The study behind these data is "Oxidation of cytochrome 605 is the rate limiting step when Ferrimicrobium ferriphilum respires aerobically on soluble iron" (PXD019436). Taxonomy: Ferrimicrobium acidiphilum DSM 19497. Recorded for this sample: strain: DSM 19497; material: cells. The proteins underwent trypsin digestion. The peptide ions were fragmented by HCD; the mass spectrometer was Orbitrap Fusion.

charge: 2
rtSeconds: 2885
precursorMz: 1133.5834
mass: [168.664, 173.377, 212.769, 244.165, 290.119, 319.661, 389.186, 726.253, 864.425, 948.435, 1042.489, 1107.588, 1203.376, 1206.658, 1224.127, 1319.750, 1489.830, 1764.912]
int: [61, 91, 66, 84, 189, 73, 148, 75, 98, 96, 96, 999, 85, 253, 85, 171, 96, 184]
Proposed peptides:
#1 AAM[Oxidation]VLSGDWLVPFLNQTYPK (prob. 90%)
Elemental formula: C106H160N24O29S
Calculated mass: 2265.1504 Da
Mass error: +0.8 ppm
Protein match: Multiple sugar-binding protein (msmE, A0A0D8FU92)
Location: 233-252
Residues whose order the peaks leave open: A1-M3, S6-W9, P12-Y18, P19-K20
Annotated peaks: 244.165 y2+ | 290.119 b3+ | 389.186 b4+ | 1042.489 b10-H2O+ | 1107.588 y9+ | 1206.658 y10+ | 1319.750 y11+ | 1764.912 y15+